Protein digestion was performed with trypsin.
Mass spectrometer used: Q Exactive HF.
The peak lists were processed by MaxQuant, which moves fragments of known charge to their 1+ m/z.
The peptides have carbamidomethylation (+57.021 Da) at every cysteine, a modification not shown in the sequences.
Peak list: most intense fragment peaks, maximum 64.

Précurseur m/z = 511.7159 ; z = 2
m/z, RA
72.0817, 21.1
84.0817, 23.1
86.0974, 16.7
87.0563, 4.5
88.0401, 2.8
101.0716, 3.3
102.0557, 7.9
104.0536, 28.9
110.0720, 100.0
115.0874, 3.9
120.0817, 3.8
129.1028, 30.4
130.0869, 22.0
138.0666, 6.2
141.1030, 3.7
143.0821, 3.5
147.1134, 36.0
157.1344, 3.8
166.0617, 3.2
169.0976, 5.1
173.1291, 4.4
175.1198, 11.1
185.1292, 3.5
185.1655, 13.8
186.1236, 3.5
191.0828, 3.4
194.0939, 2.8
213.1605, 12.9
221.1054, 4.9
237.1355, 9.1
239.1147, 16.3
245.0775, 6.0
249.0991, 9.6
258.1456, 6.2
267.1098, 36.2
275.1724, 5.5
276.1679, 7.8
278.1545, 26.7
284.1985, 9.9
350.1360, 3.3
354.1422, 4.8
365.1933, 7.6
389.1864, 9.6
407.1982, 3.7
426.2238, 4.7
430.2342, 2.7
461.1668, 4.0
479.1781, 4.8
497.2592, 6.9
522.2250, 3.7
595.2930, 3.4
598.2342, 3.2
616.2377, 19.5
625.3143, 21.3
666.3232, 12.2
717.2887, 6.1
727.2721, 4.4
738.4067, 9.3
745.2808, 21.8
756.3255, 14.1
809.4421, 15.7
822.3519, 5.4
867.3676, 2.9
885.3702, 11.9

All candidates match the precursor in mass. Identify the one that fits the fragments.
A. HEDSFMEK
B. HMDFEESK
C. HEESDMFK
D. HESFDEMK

Answer: D (HESFDEMK).

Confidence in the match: confident, 99%
Ion assignments:
- 84.0817: immonium K-17
- 88.0401: immonium D
- 102.0557: immonium E
- 104.0536: immonium M
- 110.0720: immonium H
- 120.0817: immonium F
- 129.1028: y1-18
- 130.0869: y1-17
- 147.1134: y1
- 239.1147: a2
- 245.0775: DE internal
- 249.0991: b2-18
- 267.1098: b2
- 278.1545: y2
- 350.1360: SFD internal
- 354.1422: b3
- 389.1864: y3-18
- 407.1982: y3
- 479.1781: ESFD internal
- 522.2250: y4
- 598.2342: b5-18
- 616.2377: b5
- 717.2887: a6
- 727.2721: b6-18
- 745.2808: b6
- 756.3255: y6
- 885.3702: y7